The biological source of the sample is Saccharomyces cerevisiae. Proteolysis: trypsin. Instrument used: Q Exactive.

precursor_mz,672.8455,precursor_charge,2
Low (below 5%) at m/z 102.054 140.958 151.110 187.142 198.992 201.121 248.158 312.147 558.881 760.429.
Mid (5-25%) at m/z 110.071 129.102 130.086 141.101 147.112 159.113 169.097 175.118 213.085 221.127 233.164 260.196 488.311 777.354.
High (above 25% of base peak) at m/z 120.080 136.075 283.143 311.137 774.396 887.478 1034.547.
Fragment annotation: y1 = 147.112, y2 = 260.196, y4 = 488.311, y7 = 774.396, y8 = 887.478, y9 = 1034.547, b2 = 311.137, y1-H2O = 129.102, y1-NH3 = 130.086, a2 = 283.143, imm(F) = 120.080, imm(Y) = 136.075
Leading candidate: FYFLGNDDLLK (confidence 0.99)
Chemical formula: C65H93N13O18
Monoisotopic mass: 1343.6762 Da
Precursor mass error: +0.2 ppm
Bonds covered: 6 of 10
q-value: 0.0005
Species: Saccharomyces cerevisiae
Neutral mass: 1343.676 Da